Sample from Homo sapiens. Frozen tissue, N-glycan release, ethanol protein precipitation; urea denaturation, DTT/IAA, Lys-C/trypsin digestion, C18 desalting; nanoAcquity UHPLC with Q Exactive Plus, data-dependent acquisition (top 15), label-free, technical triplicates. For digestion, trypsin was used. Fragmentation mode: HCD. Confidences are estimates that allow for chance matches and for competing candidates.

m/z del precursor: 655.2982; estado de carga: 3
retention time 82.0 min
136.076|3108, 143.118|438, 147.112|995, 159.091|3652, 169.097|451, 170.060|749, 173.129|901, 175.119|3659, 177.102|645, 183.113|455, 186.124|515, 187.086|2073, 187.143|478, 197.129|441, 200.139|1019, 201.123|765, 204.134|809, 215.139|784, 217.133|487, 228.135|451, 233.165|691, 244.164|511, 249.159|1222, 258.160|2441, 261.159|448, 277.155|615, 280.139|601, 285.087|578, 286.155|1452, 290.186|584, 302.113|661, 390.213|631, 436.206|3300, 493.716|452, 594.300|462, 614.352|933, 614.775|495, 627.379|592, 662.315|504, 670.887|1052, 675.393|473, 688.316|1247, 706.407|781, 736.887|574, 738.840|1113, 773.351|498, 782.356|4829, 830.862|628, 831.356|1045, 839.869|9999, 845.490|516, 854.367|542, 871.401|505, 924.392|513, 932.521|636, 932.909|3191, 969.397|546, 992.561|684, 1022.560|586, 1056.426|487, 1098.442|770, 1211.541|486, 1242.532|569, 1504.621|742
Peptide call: VWN(+0.98)STFIEDYRDFDR, probability 99%
Elemental formula: C89H122N22O29; Monoisotopic mass: 1962.8748 Da; Mass error: -1.0 ppm; Share of listed intensity explained: 62%; Source protein: Integrin alpha-3 (ITGA3, P26006); Location: 933-947; Measured neutral mass: 1962.873 Da
Fragment annotation: 136.076 immonium Y; 159.091 immonium W; 175.119 y1+; 233.165 internal FI-CO; 258.160 a2+; 261.159 internal FI; 286.155 b2+; 302.113 internal WN(+0.98); 436.206 y6++; 493.716 y7++; 688.316 y10++; 738.840 y11++; 773.351 y12-H2O++; 782.356 y12++; 830.862 y13-H2O++; 831.356 y13-NH3++; 839.869 y13++; 871.401 y6+; 924.392 y14-NH3++; 932.909 y14++; 969.397 y7-NH3+; 1098.442 y8-NH3+; 1211.541 y9-NH3+